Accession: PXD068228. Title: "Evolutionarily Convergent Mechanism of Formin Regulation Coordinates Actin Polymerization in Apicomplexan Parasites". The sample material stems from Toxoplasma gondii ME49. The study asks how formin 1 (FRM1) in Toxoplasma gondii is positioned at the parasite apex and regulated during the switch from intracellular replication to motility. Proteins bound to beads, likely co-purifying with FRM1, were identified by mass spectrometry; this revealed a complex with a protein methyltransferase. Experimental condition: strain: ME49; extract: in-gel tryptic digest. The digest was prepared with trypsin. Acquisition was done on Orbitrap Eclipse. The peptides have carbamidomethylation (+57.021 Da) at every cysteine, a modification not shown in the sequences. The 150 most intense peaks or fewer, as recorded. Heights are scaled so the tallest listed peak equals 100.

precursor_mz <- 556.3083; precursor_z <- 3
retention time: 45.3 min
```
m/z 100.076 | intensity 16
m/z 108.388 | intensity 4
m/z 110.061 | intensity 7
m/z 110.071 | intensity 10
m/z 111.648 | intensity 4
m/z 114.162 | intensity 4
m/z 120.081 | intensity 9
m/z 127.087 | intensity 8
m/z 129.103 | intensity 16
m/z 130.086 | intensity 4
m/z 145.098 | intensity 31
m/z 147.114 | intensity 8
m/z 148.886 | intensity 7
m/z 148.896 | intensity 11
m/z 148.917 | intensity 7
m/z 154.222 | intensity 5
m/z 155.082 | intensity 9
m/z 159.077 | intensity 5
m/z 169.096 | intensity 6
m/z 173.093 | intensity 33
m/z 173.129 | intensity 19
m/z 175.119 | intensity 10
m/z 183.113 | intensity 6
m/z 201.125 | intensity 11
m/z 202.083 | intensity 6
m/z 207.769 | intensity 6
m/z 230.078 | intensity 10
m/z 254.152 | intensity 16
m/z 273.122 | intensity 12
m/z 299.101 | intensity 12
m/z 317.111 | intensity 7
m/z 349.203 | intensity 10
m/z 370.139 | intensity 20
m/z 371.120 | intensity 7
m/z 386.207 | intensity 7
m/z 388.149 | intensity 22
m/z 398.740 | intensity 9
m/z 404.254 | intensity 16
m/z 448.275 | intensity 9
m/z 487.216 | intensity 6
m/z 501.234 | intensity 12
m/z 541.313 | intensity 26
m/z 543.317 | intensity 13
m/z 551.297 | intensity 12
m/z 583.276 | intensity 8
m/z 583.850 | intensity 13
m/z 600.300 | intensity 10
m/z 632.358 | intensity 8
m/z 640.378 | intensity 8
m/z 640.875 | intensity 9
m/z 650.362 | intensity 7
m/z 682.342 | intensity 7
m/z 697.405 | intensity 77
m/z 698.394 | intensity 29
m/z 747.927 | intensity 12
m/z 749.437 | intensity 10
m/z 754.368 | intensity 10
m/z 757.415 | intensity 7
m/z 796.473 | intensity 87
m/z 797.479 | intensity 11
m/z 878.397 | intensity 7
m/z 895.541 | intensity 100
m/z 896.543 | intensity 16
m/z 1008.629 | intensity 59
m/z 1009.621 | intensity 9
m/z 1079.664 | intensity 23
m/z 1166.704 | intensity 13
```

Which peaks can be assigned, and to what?
895.541 → y9
796.473 → y8
697.405 → y7
1008.629 → y10
173.093 → b2
145.098 → a2
698.394 → y14²⁺
541.313 → y5
1079.664 → y11
388.149 → int(DNSA)
173.129 → int(TV-CO)
129.103 → y1-H2O
254.152 → b3-H2O
404.254 → y4
896.543 → y9+i
583.850 → y12²⁺
1166.704 → y12
747.927 → y15²⁺
299.101 → int(DNS-H2O)
273.122 → int(NSA)
501.234 → b5
201.125 → int(TV)
797.479 → y8+i
110.071 → imm H
230.078 → int(DN)
349.203 → y7²⁺
398.740 → y8²⁺
640.875 → y13²⁺
448.275 → y9²⁺
155.082 → b2-H2O
632.358 → y13-NH3²⁺
147.114 → y1
640.378 → y6
317.111 → int(DNS)
386.207 → int(NSAI)
202.083 → int(NS)
183.113 → int(TV-H2O)
159.077 → int(SA)
130.086 → y1-NH3

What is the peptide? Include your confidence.
ATVDNSAIVVGVHGTVK - 99%